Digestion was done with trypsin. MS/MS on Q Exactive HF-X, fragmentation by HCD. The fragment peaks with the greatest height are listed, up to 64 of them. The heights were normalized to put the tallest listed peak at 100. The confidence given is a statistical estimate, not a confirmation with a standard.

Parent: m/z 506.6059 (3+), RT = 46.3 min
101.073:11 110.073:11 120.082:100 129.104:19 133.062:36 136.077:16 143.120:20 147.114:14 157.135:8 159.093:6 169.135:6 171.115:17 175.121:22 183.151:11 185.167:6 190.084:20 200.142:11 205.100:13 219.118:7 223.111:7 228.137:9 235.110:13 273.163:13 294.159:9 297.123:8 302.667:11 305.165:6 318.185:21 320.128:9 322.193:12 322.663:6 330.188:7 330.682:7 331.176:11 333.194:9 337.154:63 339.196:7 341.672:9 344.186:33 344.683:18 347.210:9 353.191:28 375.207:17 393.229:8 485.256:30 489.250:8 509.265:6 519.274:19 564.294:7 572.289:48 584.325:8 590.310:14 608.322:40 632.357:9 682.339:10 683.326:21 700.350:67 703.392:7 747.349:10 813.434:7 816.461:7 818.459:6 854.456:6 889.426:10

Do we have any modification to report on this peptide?
No reportable modification.

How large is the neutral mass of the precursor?
Take the m/z, subtract 1.00728, multiply what remains by 3, and you get 1516.796 Da.

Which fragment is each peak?
175.121: y1
322.193: y2
485.256: y3
572.289: y4
700.350: y5
813.434: y6
294.159: b3
393.229: b4
608.322: b6
353.191: b7(2+)
818.459: b8
305.165: y2-NH3
682.339: y5-H2O
683.326: y5-NH3
341.672: y5-H2O(2+)
590.310: b6-H2O
344.186: b7-H2O(2+)
129.104: a2
101.073: imm. Q
110.073: imm. H
120.082: imm. F
136.077: imm. Y

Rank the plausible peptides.
GVHVNTPIQSYFR (99%)
Another precursor seems to contribute: RAQEFDAALWGTR [z=3] - y3 333.194, y4 519.274, y5 632.357, y6 703.392, b6 747.349, b8 889.426